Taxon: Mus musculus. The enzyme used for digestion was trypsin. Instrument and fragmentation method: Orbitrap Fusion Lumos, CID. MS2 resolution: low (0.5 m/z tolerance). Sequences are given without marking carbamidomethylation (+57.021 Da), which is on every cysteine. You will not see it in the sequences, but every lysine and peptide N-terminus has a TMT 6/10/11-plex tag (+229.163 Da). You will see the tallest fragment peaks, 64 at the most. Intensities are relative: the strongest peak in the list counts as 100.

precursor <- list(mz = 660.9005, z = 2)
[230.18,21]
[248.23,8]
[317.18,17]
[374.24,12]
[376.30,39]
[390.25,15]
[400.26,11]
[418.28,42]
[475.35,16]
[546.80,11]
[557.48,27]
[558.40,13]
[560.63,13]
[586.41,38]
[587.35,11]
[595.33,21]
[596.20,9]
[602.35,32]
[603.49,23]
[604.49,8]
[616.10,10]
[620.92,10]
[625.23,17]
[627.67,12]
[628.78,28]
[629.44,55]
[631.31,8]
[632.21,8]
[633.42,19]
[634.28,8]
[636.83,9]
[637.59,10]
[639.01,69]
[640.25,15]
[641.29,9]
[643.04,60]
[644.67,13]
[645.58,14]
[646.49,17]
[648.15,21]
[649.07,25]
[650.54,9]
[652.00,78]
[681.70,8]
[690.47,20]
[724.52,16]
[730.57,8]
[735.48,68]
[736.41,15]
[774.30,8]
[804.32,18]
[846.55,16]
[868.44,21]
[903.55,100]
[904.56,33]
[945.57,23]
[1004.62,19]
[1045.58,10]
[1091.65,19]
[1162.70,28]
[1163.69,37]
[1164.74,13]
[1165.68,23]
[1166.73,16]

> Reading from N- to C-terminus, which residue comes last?
Lysine, K.

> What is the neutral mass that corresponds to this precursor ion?
By the relation M = (m/z − 1.00728) × 2, M is 1319.786 Da.

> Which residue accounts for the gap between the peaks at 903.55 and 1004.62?
The separation is 101.07, consistent with threonine (T) at residue mass 101.05.

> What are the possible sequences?
STPAPYVK
Confidence: 95%

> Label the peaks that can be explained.
317.18 b1, 376.30 y1, 390.25 a2, 400.26 b2-H2O, 418.28 b2, 475.35 y2, 586.41 b4, 587.35 b4 isotope, 652.00 precursor-H2O(2+), 735.48 y4, 736.41 y4 isotope, 846.55 b6, 903.55 y6, 904.56 y6 isotope, 945.57 b7, 1004.62 y7

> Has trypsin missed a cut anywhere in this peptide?
None present.

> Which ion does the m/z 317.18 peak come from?
Ion: b1. m/z: 317.18. Corresponds to the first residue (S), charge 1+.

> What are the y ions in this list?
y1, y2, y4, y6 and y7.